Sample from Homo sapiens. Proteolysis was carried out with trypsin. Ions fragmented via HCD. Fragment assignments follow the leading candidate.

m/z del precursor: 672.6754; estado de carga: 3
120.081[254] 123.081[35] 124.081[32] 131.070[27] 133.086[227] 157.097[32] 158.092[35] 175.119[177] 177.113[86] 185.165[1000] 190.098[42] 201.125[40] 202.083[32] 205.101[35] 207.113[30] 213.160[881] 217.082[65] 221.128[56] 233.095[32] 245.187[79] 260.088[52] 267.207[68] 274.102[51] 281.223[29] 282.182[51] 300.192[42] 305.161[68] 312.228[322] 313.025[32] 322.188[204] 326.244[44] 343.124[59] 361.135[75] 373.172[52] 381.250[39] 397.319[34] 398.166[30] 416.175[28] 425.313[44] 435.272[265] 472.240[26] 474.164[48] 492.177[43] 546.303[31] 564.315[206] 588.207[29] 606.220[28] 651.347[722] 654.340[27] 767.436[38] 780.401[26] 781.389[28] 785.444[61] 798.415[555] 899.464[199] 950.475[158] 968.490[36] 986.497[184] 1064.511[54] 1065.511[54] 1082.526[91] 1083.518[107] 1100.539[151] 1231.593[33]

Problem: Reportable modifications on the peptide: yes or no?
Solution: None.

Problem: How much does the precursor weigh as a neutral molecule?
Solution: A neutral mass of 2015.004 Da follows from (m/z − 1.00728) × 3.

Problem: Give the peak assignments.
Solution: y_1 = 175.119 | y_2 = 322.188 | y_3 = 435.272 | y_4 = 564.315 | y_5 = 651.347 | y_6 = 798.415 | y_7 = 899.464 | y_8 = 986.497 | y_9 = 1100.539 | b_2 = 213.160 | b_3 = 312.228 | b_4 = 425.313 | b_8 = 785.444 | y_1-NH3 = 158.092 | y_2-NH3 = 305.161 | y_4-H2O = 546.303 | y_6-H2O = 780.401 | y_6-NH3 = 781.389 | y_8-H2O = 968.490 | y_9-H2O = 1082.526 | y_9-NH3 = 1083.518 | b_8-H2O = 767.436 | a_2 = 185.165 | a_4 = 397.319 | int(LS) = 201.125 | int(NS) = 202.083 | int(TM-CO) = 205.101 | int(DT) = 217.082 | int(TM) = 233.095 | int(SGD) = 260.088 | int(GDT) = 274.102 | int(VLS-H2O) = 282.182 | int(VLS) = 300.192 | int(IVL) = 326.244 | int(SGDT) = 361.135 | int(LSGD) = 373.172 | immonium F = 120.081

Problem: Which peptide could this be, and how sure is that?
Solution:
1. VIVLSGDTMNSTFSEIFR (confidence 0.99)

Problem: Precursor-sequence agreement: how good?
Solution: Taking 672.6751 as the calculated m/z, the error equals +0.5 ppm.

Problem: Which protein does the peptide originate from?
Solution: Transketolase-like protein 2 (TKTL2, Q9H0I9), residues 339 to 356.